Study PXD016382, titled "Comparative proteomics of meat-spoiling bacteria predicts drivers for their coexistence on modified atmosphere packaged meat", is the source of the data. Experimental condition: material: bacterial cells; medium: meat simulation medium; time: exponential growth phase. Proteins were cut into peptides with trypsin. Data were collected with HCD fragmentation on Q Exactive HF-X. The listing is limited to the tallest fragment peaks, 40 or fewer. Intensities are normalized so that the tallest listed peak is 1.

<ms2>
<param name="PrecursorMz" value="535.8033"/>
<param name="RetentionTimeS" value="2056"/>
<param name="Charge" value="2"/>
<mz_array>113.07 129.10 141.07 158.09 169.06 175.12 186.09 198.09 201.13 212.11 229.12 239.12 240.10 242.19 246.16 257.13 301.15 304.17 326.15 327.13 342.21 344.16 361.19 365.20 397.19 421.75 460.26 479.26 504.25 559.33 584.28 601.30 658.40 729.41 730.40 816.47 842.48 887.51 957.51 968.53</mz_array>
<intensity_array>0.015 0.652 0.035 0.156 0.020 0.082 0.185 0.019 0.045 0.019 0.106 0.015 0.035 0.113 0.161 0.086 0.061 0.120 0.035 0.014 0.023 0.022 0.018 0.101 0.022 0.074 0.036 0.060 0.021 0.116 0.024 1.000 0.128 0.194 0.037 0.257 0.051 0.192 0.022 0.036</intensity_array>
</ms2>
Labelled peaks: y1+ +R (175.12); y2+ +E (304.17); y4+ +AE (504.25); y5+ +P (601.30); y5++ (301.15); y6++ +K (365.20); y7+ +I (842.48); y7++ (421.75); y8+ +D (957.51); y8++ (479.26); b2+ +LD (229.12); b3+ +I (342.21); y1-NH3+ (158.09); y5-NH3+ (584.28); a2+ (201.13); int(IK) (242.19)
Proposed peptide: LDIKPAEER [confident, 99%]
Molecular formula: C46H79N13O16; Monoisotopic mass: 1069.5768 Da; Error: +14.3 ppm; Intensity explained: 47%; From protein: 30S ribosomal protein S1 (rpsA, A0AB35G0T7); Taxon: Leuconostoc gelidum; Precursor neutral mass: 1069.592 Da; Order not shown by the fragments: A6-E7